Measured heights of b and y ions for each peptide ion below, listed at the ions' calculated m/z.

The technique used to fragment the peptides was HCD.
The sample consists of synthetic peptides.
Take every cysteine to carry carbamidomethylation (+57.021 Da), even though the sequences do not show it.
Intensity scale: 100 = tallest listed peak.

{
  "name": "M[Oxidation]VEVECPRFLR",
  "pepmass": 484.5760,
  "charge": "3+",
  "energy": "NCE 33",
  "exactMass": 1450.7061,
  "peakList": [[175.119,16,"y(1)"],[247.111,6,"b(2)"],[288.203,2,"y(2)"],[344.716,4,"y(5)^2+"],[376.154,4,"b(3)"],[424.732,22,"y(6)^2+"],[435.271,3,"y(3)"],[489.253,22,"y(7)^2+"],[538.787,46,"y(8)^2+"],[603.308,100,"y(9)^2+"],[652.843,23,"y(10)^2+"],[688.425,1,"y(5)"],[848.456,1,"y(6)"]]
}

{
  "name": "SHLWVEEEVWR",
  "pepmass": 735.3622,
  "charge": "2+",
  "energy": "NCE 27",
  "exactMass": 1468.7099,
  "peakList": [[175.119,4,"y(1)"],[225.098,100,"b(2)"],[338.182,78,"b(3)"],[361.198,3,"y(2)"],[460.267,4,"y(3)"],[524.262,15,"b(4)"],[566.775,1,"y(8)^2+"],[589.309,5,"y(4)"],[623.330,11,"b(5)"],[691.846,10,"y(10)^2+"],[718.352,10,"y(5)"],[752.373,3,"b(6)"],[847.394,28,"y(6)"],[881.415,2,"b(7)"],[946.463,39,"y(7)"],[1010.458,2,"b(8)"],[1109.526,3,"b(9)"],[1132.542,80,"y(8)"],[1245.626,59,"y(9)"],[1295.605,1,"b(10)"]]
}

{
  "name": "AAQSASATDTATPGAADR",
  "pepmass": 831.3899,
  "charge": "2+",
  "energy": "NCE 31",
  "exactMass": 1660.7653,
  "peakList": [[143.081,21,"b(2)"],[175.119,23,"y(1)"],[271.140,24,"b(3)"],[358.172,16,"b(4)"],[361.183,9,"y(3)"],[429.209,16,"b(5)"],[516.241,8,"b(6)"],[586.294,100,"y(6)"],[687.342,32,"y(7)"],[688.326,14,"b(8)"],[758.379,23,"y(8)"],[859.427,43,"y(9)"],[974.454,41,"y(10)"],[975.438,19,"b(11)"],[1075.501,72,"y(11)"],[1076.485,34,"b(12)"],[1146.539,39,"y(12)"],[1233.571,76,"y(13)"],[1304.608,23,"y(14)"],[1391.640,37,"y(15)"]]
}

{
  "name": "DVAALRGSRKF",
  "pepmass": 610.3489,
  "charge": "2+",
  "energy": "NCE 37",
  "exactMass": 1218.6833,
  "peakList": [[166.086,10,"y(1)"],[215.103,62,"b(2)"],[286.140,44,"b(3)"],[294.181,11,"y(2)"],[357.177,20,"b(4)"],[375.722,2,"y(6)^2+"],[432.264,3,"y(7)^2+"],[450.282,4,"y(3)"],[463.762,28,"b(9)^2+"],[467.783,5,"y(8)^2+"],[503.301,9,"y(9)^2+"],[527.809,93,"b(10)^2+"],[537.314,42,"y(4)"],[552.835,100,"y(10)^2+"],[594.336,29,"y(5)"],[626.362,8,"b(6)"],[926.517,3,"b(9)"],[1005.595,3,"y(9)"]]
}

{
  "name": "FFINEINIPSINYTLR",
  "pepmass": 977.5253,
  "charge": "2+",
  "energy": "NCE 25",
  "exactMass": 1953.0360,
  "peakList": [[175.119,1,"y(1)"],[288.203,1,"y(2)"],[295.144,10,"b(2)"],[389.251,2,"y(3)"],[408.228,3,"b(3)"],[522.271,3,"b(4)"],[552.314,2,"y(4)"],[651.314,10,"b(5)"],[666.357,6,"y(5)"],[764.398,6,"b(6)"],[773.915,1,"y(13)^2+"],[779.441,1,"y(6)"],[830.457,1,"y(14)^2+"],[866.473,2,"y(7)"],[878.441,8,"b(7)"],[963.526,100,"y(8)"],[991.525,18,"b(8)"],[1076.610,10,"y(9)"],[1088.578,1,"b(9)"],[1190.653,28,"y(10)"],[1288.694,1,"b(11)"],[1303.737,11,"y(11)"],[1432.779,3,"y(12)"],[1546.822,4,"y(13)"],[1659.906,1,"y(14)"]]
}